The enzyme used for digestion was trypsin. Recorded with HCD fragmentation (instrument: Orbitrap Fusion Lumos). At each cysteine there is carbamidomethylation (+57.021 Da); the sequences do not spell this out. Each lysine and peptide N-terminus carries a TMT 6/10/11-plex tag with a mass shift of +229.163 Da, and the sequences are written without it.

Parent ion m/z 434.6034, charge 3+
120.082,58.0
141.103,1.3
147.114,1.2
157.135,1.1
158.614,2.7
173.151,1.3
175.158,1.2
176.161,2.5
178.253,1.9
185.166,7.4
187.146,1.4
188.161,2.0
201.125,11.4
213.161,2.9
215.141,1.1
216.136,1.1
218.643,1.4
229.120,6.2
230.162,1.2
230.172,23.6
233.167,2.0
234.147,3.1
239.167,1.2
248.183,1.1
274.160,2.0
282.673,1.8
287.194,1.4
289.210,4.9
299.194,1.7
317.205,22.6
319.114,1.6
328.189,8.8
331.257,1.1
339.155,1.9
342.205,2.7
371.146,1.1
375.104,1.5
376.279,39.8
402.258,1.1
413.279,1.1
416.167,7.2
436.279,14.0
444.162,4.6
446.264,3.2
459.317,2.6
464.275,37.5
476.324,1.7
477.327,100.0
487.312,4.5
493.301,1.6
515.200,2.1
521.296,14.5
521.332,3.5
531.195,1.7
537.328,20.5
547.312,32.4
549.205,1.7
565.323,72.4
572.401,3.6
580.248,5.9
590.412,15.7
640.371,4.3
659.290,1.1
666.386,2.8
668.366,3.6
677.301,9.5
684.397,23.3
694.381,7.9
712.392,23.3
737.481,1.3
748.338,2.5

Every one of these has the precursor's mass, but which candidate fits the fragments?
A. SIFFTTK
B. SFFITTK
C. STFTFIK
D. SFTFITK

D = SFTFITK. b and y ions matched: 5 for A, 6 for B, 5 for C and 10 for D.

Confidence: 99%
Assignments: y2 (477.327), b3 (565.323), imm. F (120.082), y1 (376.279), b2 (464.275), b3-H2O (547.312), whole tag (230.172), a4 (684.397), b4 (712.392), b1 (317.205), a3 (537.328), y3 (590.412), a2 (436.279), b4-H2O (694.381), a1 (289.210), y3-H2O (572.401), b2-H2O (446.264), y2-H2O (459.317), y6++ (493.301), y3-NH3++ (287.194), internal IT-CO (187.146), y4 (737.481), y2-H2O++ (230.162), y2++ (239.167), internal IT (215.141)